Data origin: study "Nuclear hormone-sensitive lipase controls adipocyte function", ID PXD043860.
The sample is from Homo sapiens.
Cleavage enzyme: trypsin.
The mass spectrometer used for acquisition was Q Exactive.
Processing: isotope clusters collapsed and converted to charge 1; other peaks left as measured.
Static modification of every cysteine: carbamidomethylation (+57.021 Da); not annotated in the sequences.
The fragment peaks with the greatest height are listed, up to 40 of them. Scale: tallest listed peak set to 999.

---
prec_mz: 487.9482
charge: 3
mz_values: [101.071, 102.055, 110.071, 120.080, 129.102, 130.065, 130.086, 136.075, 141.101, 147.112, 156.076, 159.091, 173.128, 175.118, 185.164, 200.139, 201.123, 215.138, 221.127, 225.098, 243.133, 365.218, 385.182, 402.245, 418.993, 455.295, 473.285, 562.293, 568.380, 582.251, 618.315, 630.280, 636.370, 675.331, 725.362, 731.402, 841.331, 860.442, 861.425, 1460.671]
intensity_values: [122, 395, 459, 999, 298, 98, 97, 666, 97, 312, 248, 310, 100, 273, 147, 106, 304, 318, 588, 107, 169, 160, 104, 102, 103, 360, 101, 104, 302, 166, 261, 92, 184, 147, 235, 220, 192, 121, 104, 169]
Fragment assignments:
147.11	y1+
365.22	y3+
636.37	y6+
455.30	b4+
568.38	b5+
129.10	y1-H2O+
130.09	y1-NH3+
120.08	b2-H2O++
101.07	Q immonium
102.06	E immonium
Proposed peptides:
  KQVVLEEGTIAFK (90%)
PTMs: none
Chemical formula: C67H112N16O20
Calculated mass: 1460.8239 Da
Precursor error: -0.8 ppm
Share of listed intensity explained: 34%
Backbone bonds with an ion: 5 of 12
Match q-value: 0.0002
Protein match: Platelet glycoprotein 4 (CD36, P16671)
Protein positions: 40-52
Protein's organism: Homo sapiens
Precursor neutral mass: 1460.823 Da
Residues whose order the peaks leave open: K1-V4, G8-I10, A11-F12